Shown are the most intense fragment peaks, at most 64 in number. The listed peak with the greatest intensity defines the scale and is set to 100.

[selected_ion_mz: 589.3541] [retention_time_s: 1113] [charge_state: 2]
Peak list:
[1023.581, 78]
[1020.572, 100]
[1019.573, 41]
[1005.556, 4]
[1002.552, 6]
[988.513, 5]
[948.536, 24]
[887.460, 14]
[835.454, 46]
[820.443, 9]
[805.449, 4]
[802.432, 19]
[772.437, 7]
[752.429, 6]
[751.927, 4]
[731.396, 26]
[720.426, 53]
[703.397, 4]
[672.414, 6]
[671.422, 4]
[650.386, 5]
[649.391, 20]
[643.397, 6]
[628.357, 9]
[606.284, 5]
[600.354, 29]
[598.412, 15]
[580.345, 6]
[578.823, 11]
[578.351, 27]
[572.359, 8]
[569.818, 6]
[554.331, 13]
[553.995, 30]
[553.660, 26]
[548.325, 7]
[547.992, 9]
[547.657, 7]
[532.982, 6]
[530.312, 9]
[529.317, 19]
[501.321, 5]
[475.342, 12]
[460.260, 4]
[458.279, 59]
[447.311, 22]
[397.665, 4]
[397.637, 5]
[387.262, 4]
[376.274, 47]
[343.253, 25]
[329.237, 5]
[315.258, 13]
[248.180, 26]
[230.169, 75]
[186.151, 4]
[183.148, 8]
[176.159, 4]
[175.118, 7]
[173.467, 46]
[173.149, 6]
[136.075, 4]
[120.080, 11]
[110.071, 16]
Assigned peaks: 376.274 -> y1+ +K(+229.16), 447.311 -> y2+ +A, 578.351 -> y3+ +M, 649.391 -> y4+ +A, 720.426 -> y5+ +A, 329.237 -> b1+ +(+229.16)-V, 458.279 -> b2+ +E, 529.317 -> b3+ +A, 600.354 -> b4+ +A, 731.396 -> b5+ +M, 802.432 -> b6+ +A, 703.397 -> y5-NH3+, 501.321 -> a3+, 572.359 -> a4+, 580.345 -> precursor-H2O++, 230.169 -> intact tag
Interpretation: (+229.16)-VEAAMAK(+229.16)
Match confidence: firm
Modified residues: a TMT 6/10/11-plex tag on the N-terminus and a TMT 6/10/11-plex tag on K7 | Mass error: -0.5 ppm | Bond coverage: 6 of 6 | From protein: U3 small nucleolar RNA-associated protein 15 C-terminal domain-containing protein (CTHT_0063870, G0SEI5) | Species: Chaetomium thermophilum | Measured neutral mass: 1176.694 Da | Order taken from the database: none

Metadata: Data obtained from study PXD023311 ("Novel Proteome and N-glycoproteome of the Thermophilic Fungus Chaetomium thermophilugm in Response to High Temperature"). Organism of origin: Thermochaetoides thermophila. Sample details: strain: CGMCC 3.17990; material: mycelium; medium: CCM medium; time: 3 days growth; temperature: 30, 50 and 55 °C mixed in one TMT set; fraction: 9. Cleaved with trypsin. Spectra were recorded on Q Exactive Plus using HCD fragmentation.